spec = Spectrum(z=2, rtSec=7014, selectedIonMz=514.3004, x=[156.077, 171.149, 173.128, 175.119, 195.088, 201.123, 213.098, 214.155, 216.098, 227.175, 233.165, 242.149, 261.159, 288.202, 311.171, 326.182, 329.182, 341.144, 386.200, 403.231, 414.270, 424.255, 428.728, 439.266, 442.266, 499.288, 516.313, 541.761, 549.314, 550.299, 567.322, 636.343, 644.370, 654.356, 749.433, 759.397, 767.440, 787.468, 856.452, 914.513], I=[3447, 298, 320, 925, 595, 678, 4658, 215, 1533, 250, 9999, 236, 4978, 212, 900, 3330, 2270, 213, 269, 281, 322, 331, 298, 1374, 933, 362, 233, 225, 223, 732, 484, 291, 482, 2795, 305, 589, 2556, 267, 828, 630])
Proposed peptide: LFLSQILGH
Match probability: 0.99
Not ruled out: nothing close
Formula: C49H78N12O12
Calculated monoisotopic mass: 1026.5862 Da
Error: +0.0 ppm
Taxon: Ruegeria pomeroyi
Order not shown by the fragments: none
Ion assignments: 156.077: y1, 173.128: LS-CO internal, 195.088: y2-H2O, 201.123: LS internal, 213.098: y2, 214.155: QI-CO internal, 216.098: SQ internal, 227.175: IL internal, 233.165: a2, 242.149: QI internal, 261.159: b2, 311.171: LSQ-H2O internal, 326.182: y3, 329.182: LSQ internal, 439.266: y4, 442.266: LSQI internal, 550.299: y5-NH3, 567.322: y5, 636.343: y6-H2O, 654.356: y6, 749.433: y7-H2O, 767.440: y7, 914.513: y8
Likely interfering peptide: MASLATLPDQLLDR, charge 3, m/z 515.27; its peaks: 175.119: y1, 403.231: y3, 516.313: y4, 644.370: y5, 759.397: y6, 856.452: y7

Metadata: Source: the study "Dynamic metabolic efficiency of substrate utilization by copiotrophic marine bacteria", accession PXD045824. The study covers Alteromonas macleodii and Ruegeria pomeroyi DSS-3. Sample conditions: strain: DSS-3; material: cells; medium: acetate. Digestion: trypsin. The spectra were recorded on Orbitrap Fusion.